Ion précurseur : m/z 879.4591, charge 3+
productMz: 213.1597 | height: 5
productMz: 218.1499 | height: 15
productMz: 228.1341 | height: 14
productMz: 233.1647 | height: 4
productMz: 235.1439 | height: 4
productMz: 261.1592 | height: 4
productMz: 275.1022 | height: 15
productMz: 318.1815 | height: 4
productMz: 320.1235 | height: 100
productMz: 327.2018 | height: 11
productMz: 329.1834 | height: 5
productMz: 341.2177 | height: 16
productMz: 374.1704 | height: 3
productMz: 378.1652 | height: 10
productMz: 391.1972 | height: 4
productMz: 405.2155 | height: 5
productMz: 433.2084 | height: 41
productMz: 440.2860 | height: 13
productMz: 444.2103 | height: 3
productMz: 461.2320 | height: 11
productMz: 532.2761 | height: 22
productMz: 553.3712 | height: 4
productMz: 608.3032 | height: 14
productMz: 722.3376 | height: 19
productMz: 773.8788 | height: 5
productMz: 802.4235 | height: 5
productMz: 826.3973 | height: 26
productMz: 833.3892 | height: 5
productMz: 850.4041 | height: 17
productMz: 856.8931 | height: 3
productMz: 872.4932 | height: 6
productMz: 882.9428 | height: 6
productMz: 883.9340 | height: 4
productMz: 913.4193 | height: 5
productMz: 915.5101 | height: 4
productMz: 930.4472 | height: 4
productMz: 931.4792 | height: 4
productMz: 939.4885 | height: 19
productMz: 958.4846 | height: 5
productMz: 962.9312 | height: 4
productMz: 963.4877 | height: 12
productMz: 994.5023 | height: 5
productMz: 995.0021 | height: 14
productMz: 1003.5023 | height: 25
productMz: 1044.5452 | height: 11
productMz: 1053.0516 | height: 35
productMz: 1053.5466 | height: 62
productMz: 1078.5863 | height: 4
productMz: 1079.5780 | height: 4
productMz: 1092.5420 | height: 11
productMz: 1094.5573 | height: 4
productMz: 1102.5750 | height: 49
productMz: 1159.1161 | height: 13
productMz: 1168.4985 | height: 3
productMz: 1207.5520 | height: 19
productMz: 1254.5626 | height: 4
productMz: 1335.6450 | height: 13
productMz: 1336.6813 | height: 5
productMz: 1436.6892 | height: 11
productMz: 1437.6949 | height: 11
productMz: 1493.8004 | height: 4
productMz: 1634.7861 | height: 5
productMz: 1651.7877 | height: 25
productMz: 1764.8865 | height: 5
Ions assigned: 218.1499 y2 | 461.2320 y4 | 608.3032 y5 | 722.3376 y6 | 850.4041 y7 | 963.4877 y8 | 1092.5420 y9 | 1207.5520 y10 | 1335.6450 y11 | 1436.6892 y12 | 1651.7877 y14 | 826.3973 y14++ | 1764.8865 y15 | 882.9428 y15++ | 939.4885 y16++ | 1003.5023 y17++ | 1053.0516 y18++ | 1102.5750 y19++ | 1159.1161 y20++ | 320.1235 b3 | 433.2084 b4 | 532.2761 b5 | 872.4932 b8 | 329.1834 y3-H2O | 444.2103 y4-NH3 | 833.3892 y7-NH3 | 773.8788 y13-H2O++ | 1634.7861 y14-NH3 | 994.5023 y17-H2O++ | 995.0021 y17-NH3++ | 1044.5452 y18-NH3++ | 1079.5780 b19-H2O++ | 405.2155 a4 | 213.1597 internal-IV | 228.1341 internal-VQ | 233.1647 internal-FI-CO | 261.1592 internal-FI | 318.1815 internal-GFI | 327.2018 internal-VVQ | 341.2177 internal-VQL | 440.2860 internal-IVVQ | 1053.5466 y18++ M+1 | 1437.6949 y12 M+1
Best candidate: DGFIVVQLISQTKDELQNFNEAK
Confidence: 0.99
Modified residues: none | Elemental formula: C117H186N30O39 | Calculated monoisotopic mass: 2635.3493 Da | Mass error: +2.3 ppm | Explained intensity: 88% | Measured neutral mass: 2635.355 Da

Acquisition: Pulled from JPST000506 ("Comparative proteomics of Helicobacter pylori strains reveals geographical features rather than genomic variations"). Conditions of this sample: organism: Helicobacter pylori. Cleaved with trypsin.